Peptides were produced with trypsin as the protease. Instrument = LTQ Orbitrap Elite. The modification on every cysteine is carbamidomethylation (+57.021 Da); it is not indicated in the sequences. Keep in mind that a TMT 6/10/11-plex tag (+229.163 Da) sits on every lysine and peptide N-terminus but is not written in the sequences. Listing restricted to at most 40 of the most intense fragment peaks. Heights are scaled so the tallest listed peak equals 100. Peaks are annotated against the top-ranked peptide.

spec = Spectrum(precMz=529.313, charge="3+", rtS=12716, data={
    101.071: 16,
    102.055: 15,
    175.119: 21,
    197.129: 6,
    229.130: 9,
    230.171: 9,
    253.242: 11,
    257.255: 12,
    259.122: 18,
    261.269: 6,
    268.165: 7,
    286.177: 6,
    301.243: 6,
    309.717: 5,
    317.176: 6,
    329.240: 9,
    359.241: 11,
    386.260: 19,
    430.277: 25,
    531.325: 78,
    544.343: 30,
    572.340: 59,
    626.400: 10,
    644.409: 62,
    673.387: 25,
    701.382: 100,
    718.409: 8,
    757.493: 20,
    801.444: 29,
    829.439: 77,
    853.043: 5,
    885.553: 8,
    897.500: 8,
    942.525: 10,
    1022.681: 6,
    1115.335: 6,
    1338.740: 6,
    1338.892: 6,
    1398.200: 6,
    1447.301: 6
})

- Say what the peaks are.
  175.119	y1 +R
359.241	y3 +IA
430.277	y4 +A
531.325	y5 +T
644.409	y6 +L
757.493	y7 +L
885.553	y8 +Q
329.240	b1 +V
386.260	b2 +G
572.340	b3 +W
701.382	b4 +E
829.439	b5 +Q
942.525	b6 +L
229.130	y2-NH3
626.400	y6-H2O
301.243	a1
544.343	a3
673.387	a4
801.444	a5
268.165	int(LTA-H2O)
286.177	int(LTA)
101.071	Imm-Q
102.055	Imm-E
230.171	tag ion

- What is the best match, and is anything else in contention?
  1. VGWEQLLTAIAR (almost certain)